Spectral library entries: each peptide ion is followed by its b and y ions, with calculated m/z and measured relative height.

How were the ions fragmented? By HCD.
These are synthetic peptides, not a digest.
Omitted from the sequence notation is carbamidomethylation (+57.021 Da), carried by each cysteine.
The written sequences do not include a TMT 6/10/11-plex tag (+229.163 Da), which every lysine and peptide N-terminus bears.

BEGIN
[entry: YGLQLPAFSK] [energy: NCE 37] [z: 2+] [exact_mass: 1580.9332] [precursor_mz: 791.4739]
376.2757 15 y1, 389.7367 1 y5++, 393.2336 18 b1
450.2550 21 b2, 463.3078 20 y2, 563.3391 27 b3
610.3762 16 y3, 681.4133 7 y4, 691.3976 84 b4
778.4661 100 y5, 804.4817 43 b5, 891.5501 20 y6
901.5345 2 b6, 972.5716 7 b7, 1019.6087 8 y7
1119.6400 4 b8, 1132.6927 3 y8, 1189.7142 10 y9
1206.6720 2 b9
END

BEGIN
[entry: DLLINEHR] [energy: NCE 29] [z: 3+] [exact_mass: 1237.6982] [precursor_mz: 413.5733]
156.5926 2 y2++, 175.1190 13 y1, 278.1353 5 y4++
312.1779 19 y2, 334.6774 4 y5++, 345.1971 16 b1
441.2205 14 y3, 458.2812 77 b2, 555.2634 71 y4
571.3653 100 b3, 668.3475 17 y5, 684.4493 8 b4
798.4922 2 b5
END

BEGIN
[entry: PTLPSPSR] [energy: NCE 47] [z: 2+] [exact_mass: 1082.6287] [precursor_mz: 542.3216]
175.1190 80 y1, 262.1510 3 y2, 327.2230 3 b1
359.2037 29 y3, 428.2707 86 b2, 446.2358 24 y4
541.3547 100 b3, 543.2885 57 y5, 638.4075 4 b4
656.3726 15 y6, 725.4395 26 b5, 757.4203 10 y7
END

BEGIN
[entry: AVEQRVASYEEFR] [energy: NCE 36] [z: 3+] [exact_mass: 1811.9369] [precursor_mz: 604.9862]
175.1190 43 y1, 226.1186 1 y3++, 301.2073 13 b1
322.1874 88 y2, 372.1716 1 y5++, 400.2757 21 b2
407.2426 20 b5++, 451.2299 13 y3, 456.7769 3 b6++
492.2954 4 b7++, 529.3184 58 b3, 535.8114 9 b8++
578.7909 3 y9++, 580.2725 8 y4, 617.3431 15 b9++
642.8202 78 y10++, 657.3769 9 b4, 681.8644 57 b10++
707.3415 2 y11++, 743.3359 10 y5, 746.3857 100 b11++
756.8757 7 y12++, 819.9199 15 b12++, 830.3679 30 y6
901.4050 33 y7, 1000.4734 26 y8, 1362.7214 1 b10
END

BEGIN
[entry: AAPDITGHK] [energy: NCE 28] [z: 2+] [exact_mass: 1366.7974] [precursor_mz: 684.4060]
301.2073 45 b1, 372.2444 100 b2, 376.2757 45 y1
513.3347 15 y2, 534.3060 21 y8++, 570.3561 20 y3
584.3242 69 b4, 671.4038 24 y4, 697.4082 15 b5
784.4879 46 y5, 798.4559 15 b6, 855.4774 19 b7
992.5363 19 b8, 996.5676 85 y7, 1067.6046 28 y8
END

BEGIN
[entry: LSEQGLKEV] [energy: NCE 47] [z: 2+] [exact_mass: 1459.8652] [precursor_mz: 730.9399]
118.0863 1 y1, 343.2543 100 b1, 430.2863 57 b2
559.3289 68 b3, 604.3867 36 y3, 687.3875 47 b4
717.4708 9 y4, 744.4089 62 b5, 774.4922 20 y5
857.4930 18 b6, 902.5508 5 y6, 1118.6255 6 y8
END

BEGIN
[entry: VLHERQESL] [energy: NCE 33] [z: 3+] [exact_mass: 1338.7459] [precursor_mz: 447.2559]
110.0706 54 imm(H), 132.1019 36 y1, 219.1339 18 y2
290.1944 22 b3++, 329.2386 36 b1, 354.7157 6 b4++
432.7663 23 b5++, 442.3227 71 b2, 449.7225 7 y7++
496.7956 18 b6++, 561.3169 100 b7++, 579.3816 6 b3
604.8329 56 b8++, 632.3362 12 y5, 708.4242 4 b4
761.3788 28 y6, 898.4377 5 y7
END

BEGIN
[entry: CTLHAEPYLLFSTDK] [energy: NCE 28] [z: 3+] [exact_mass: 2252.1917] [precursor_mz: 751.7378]
371.1994 20 b4++, 376.2757 27 y1, 406.7180 16 b5++
413.7290 2 y5++, 471.2393 72 b6++, 491.3027 16 y2
519.7656 29 b7++, 526.8131 1 y7++, 592.3503 29 y3
601.2973 77 b8++, 604.3326 9 b3, 656.8712 15 y9++
657.8394 100 b9++, 679.3824 71 y4, 714.3813 74 b10++
721.3925 2 y10++, 741.3915 10 b4, 787.9156 17 b11++
812.4286 8 b5, 825.4404 3 y12++, 826.4508 71 y5
831.4316 5 b12++, 939.5349 30 y6, 941.4712 34 b6
1052.6189 8 y7, 1201.5873 1 b8, 1215.6823 2 y8
1312.7350 8 y9, 1441.7776 1 y10
END

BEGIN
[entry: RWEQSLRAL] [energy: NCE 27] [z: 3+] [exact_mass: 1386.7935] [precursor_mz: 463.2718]
132.1019 58 y1, 193.6393 19 b1++, 203.1390 31 y2
351.2003 94 b3++, 359.2401 29 y3, 386.2713 19 b1
415.2296 23 b4++, 458.7455 65 b5++, 472.3242 39 y4
515.2876 42 b6++, 559.3562 100 y5, 628.8567 19 b8++
687.4148 82 y6
END